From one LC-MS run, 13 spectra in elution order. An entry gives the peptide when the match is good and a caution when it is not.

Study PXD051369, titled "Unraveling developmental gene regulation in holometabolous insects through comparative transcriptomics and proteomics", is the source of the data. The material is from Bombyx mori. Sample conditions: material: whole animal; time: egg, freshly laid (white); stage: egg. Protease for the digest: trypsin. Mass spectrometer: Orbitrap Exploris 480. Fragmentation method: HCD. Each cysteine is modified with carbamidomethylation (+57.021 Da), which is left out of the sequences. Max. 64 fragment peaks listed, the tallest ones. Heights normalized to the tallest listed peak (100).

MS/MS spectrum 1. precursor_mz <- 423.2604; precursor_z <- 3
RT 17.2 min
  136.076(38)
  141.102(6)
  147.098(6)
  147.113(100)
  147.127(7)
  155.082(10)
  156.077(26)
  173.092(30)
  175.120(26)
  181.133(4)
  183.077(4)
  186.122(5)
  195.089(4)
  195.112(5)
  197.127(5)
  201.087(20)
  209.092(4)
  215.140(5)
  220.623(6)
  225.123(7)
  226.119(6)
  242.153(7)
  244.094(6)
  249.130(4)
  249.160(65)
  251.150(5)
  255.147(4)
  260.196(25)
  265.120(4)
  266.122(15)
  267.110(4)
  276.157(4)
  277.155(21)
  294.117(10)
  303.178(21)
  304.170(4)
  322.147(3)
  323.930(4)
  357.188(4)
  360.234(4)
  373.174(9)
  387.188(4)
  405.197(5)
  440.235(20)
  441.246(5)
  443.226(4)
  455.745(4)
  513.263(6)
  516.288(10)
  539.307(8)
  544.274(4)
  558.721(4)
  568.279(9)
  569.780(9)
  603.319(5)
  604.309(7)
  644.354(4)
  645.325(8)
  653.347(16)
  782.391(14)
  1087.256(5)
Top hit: unidentified
Some peaks fit a peptide that may have been co-isolated: LQDKENVHGAR/3 at m/z 422.89, with y1 175.120, y3 303.178, y4 440.235, y5 539.307, y6 653.347, y7 782.391

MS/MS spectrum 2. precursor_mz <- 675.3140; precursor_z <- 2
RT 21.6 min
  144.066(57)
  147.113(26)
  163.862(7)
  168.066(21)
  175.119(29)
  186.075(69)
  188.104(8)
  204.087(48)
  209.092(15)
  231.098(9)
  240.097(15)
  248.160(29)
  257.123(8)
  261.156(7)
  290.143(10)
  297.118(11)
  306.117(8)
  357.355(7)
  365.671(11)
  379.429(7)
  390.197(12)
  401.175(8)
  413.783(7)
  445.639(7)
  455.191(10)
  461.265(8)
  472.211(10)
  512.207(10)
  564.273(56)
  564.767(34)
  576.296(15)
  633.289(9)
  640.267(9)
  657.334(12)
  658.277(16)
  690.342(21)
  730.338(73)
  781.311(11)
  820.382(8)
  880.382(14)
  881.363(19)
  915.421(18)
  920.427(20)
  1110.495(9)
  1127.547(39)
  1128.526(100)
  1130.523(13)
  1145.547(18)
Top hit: no confident match

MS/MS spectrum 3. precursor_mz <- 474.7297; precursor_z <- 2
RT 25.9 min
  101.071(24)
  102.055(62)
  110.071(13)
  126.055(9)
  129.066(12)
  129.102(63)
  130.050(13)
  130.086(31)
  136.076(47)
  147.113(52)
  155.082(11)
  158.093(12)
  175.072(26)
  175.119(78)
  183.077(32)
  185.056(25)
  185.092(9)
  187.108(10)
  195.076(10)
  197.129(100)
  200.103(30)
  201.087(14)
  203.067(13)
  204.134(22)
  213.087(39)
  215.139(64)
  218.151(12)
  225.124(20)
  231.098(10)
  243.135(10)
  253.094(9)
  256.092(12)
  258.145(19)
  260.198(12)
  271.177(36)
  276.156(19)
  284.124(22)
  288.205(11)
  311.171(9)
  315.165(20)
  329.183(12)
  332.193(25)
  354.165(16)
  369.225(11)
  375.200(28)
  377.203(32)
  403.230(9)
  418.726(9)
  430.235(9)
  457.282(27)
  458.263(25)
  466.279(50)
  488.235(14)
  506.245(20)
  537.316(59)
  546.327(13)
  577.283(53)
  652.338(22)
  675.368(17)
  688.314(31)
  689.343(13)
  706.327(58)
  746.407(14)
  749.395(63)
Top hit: ELEAETEK
Match probability: 99%
Source protein: ATP-binding cassette sub-family F member 1 (101746856, A0A8R2ANH0)
Order taken from the database: E1-L2
Assigned peaks:
147.113	y1
276.156	y2
377.203	y3
506.245	y4
577.283	y5
706.327	y6
243.135	b2
129.102	y1-H2O
130.086	y1-NH3
258.145	y2-H2O
488.235	y4-H2O
688.314	y6-H2O
225.124	b2-H2O
354.165	b3-H2O
102.055	a1
215.139	a2

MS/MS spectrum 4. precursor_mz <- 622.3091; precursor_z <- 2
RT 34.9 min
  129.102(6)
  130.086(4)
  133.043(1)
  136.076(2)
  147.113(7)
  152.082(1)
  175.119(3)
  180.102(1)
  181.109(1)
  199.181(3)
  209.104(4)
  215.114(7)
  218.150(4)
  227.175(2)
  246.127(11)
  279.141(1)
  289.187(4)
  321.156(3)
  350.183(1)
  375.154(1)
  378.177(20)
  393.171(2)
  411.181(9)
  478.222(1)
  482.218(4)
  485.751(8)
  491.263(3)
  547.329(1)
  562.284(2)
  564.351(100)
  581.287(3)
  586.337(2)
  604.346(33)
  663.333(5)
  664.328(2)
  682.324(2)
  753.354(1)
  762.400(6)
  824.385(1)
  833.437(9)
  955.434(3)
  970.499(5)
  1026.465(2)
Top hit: (-17.03)-QLADACERVAK
Match probability: 60%
Assigned peaks:
147.113	y1
218.150	y2
762.400	y6
833.437	y7
411.181	b4
482.218	b5
1026.465	b9
129.102	y1-H2O
130.086	y1-NH3
393.171	b4-H2O
133.043	immonium C(cam)

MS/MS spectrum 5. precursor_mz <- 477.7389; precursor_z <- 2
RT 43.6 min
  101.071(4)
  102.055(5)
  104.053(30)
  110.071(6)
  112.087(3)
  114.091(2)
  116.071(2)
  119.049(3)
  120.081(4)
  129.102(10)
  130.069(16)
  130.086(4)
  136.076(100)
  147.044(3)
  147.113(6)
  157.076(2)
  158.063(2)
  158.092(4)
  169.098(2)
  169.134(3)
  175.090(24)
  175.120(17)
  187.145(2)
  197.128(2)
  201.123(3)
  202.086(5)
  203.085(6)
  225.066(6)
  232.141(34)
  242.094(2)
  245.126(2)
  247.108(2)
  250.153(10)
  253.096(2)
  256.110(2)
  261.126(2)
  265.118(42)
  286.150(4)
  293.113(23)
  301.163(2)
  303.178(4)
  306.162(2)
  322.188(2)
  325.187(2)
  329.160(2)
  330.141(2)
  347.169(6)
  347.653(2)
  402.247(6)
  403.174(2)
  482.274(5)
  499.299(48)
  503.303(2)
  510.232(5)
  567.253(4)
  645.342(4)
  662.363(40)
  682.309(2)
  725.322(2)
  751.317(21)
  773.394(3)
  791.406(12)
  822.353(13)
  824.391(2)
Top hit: YEYPVQR
Match probability: 98%
Source protein: WD repeat-containing protein 92 (101742869, A0A8R2AJV3)
Order taken from the database: none
Assigned peaks:
175.120	y1
303.178	y2
402.247	y3
499.299	y4
250.153	y4++
662.363	y5
791.406	y6
293.113	b2
158.092	y1-NH3
286.150	y2-NH3
482.274	y4-NH3
645.342	y5-NH3
773.394	y6-H2O
265.118	a2
169.134	int. PV-CO
197.128	int. PV
261.126	int. YP
325.187	int. PVQ
101.071	immonium Q
102.055	immonium E
112.087	immonium R-NH3
136.076	immonium Y

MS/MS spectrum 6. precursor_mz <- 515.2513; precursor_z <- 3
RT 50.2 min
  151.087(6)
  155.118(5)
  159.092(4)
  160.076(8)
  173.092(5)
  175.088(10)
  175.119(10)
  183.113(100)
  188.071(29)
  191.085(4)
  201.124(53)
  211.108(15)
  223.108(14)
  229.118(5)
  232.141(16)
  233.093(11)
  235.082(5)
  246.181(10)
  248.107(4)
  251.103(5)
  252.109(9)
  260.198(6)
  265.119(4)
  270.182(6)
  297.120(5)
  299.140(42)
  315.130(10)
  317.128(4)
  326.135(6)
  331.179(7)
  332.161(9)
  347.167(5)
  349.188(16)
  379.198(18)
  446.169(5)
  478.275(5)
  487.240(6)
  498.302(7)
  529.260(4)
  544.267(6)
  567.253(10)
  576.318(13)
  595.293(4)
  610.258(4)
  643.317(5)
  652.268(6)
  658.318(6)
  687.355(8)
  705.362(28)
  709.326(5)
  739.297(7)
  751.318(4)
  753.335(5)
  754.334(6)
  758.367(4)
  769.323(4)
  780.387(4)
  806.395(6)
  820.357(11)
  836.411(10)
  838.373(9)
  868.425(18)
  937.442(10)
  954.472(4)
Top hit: no reliable match

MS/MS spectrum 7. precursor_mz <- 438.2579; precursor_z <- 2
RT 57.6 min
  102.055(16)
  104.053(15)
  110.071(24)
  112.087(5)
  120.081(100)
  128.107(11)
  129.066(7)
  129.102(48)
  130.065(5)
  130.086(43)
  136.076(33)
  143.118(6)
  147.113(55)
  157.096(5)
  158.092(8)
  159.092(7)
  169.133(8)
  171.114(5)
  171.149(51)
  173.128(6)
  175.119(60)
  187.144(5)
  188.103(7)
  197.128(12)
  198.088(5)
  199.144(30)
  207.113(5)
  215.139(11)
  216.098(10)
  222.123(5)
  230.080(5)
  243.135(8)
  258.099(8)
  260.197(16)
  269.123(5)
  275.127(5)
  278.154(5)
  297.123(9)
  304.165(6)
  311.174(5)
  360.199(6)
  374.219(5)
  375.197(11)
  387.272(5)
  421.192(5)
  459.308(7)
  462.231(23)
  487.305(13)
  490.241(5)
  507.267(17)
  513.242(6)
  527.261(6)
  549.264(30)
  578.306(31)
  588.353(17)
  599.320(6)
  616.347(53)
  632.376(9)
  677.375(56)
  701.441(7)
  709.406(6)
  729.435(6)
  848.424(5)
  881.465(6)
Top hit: VVVAFGQR
Match probability: 90%
Source protein: Trafficking protein particle complex subunit (101737953, A0A8R1WHS5)
Order taken from the database: G6-Q7
Assigned peaks:
175.119	y1
360.199	y3
507.267	y4
578.306	y5
677.375	y6
199.144	b2
158.092	y1-NH3
490.241	y4-NH3
171.149	a2
112.087	immonium R-NH3
120.081	immonium F

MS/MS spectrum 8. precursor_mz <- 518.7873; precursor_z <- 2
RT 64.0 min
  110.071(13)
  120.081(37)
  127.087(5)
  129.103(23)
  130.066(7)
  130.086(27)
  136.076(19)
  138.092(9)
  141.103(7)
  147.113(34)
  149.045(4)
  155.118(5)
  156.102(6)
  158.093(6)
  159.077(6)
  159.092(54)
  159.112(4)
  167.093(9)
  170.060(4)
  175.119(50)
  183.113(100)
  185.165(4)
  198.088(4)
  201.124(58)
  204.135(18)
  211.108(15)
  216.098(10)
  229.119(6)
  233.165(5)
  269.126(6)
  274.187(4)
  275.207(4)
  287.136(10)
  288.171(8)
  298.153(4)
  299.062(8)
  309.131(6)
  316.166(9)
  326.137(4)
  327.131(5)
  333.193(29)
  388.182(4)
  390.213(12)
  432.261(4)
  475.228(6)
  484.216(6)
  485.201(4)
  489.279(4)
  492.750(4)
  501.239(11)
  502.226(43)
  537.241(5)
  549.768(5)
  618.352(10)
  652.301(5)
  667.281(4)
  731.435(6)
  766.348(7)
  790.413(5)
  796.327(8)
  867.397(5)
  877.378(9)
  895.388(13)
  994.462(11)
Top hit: TGFLDLDKK
Match probability: 75%
Assigned peaks:
147.113	y1
275.207	y2
618.352	y5
731.435	y6
159.077	b2
129.103	y1-H2O
130.086	y1-NH3
120.081	immonium F

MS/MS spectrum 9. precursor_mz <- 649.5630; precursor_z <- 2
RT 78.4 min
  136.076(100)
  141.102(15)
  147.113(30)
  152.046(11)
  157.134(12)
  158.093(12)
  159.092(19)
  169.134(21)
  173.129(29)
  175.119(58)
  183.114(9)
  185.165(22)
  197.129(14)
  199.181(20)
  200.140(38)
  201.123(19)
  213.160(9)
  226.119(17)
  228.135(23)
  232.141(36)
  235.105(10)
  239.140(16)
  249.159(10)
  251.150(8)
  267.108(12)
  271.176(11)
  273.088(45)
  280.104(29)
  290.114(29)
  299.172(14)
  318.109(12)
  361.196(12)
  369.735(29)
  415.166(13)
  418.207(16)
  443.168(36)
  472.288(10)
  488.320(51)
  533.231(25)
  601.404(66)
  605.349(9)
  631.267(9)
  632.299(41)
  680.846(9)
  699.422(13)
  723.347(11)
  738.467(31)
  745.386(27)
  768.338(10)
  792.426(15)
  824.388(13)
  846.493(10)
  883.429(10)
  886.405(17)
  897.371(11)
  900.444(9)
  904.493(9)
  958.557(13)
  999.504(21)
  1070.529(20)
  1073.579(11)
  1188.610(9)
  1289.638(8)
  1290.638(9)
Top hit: not identified

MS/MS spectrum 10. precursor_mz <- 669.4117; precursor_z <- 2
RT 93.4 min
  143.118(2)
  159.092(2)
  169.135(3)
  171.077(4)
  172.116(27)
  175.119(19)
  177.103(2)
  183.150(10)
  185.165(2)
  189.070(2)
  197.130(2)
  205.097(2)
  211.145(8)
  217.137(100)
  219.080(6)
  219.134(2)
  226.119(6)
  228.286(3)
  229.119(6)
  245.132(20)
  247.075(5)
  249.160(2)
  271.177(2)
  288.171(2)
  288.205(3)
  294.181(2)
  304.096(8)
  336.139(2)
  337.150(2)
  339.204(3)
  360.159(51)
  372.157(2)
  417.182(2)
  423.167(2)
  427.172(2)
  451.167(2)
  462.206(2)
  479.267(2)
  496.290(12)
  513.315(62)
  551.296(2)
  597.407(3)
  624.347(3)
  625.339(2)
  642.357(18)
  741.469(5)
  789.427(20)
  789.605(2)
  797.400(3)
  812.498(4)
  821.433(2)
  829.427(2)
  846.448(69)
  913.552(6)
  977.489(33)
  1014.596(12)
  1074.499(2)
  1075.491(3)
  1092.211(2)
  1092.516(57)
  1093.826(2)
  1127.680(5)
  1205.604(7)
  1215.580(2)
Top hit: LPITTAGSPLLVR
Match probability: 85%
Order taken from the database: L1-P2, G7-S8, P9-V12
Assigned peaks:
175.119	y1
597.407	y5
741.469	y7
812.498	y8
913.552	y9
1014.596	y10
1127.680	y11
211.145	b2
183.150	a2

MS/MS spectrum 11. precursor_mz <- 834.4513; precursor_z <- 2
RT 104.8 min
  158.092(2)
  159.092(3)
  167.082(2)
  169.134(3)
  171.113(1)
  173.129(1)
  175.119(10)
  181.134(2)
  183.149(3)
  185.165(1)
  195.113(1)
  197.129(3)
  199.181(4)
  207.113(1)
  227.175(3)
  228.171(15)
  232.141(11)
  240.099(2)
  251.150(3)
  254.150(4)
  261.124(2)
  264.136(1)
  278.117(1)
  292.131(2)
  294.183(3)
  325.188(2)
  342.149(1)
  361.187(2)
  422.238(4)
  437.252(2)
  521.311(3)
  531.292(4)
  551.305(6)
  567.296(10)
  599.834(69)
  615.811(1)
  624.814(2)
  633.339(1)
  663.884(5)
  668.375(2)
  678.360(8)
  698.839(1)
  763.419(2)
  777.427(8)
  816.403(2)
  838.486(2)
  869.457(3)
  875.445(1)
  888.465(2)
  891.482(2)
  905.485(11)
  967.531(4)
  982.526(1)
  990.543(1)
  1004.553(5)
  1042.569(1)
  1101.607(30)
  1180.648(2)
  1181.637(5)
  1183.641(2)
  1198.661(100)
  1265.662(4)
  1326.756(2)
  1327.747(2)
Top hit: unknown

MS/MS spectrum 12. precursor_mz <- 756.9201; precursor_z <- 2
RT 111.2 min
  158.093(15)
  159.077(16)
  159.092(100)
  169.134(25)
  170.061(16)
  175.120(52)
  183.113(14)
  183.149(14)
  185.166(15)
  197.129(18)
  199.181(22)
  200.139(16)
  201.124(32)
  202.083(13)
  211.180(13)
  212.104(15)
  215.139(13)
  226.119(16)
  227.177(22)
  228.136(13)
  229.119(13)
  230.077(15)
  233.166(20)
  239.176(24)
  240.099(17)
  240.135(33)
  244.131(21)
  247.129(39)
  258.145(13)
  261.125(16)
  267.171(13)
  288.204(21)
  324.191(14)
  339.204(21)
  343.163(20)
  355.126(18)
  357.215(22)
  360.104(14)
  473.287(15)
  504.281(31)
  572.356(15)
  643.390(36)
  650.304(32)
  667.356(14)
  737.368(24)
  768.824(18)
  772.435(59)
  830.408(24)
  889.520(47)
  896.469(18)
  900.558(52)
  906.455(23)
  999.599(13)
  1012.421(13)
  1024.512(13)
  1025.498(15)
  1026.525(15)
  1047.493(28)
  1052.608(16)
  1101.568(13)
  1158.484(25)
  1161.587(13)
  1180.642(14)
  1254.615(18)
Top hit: unknown

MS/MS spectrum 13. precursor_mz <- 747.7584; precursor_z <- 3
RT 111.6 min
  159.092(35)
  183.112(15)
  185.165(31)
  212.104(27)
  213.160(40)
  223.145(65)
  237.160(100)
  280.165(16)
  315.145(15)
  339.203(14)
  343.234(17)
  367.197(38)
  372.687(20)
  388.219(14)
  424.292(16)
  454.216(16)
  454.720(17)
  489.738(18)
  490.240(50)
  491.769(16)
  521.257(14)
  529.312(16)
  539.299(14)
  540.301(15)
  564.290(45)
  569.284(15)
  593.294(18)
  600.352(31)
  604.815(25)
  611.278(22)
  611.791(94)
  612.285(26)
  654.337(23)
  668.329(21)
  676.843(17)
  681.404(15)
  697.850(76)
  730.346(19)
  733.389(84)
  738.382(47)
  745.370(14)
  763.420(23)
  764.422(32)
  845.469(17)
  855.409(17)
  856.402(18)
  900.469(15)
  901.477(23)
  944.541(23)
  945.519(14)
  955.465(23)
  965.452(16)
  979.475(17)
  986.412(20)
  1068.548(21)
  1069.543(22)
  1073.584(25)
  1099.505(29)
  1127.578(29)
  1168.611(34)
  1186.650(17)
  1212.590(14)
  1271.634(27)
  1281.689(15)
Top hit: unidentified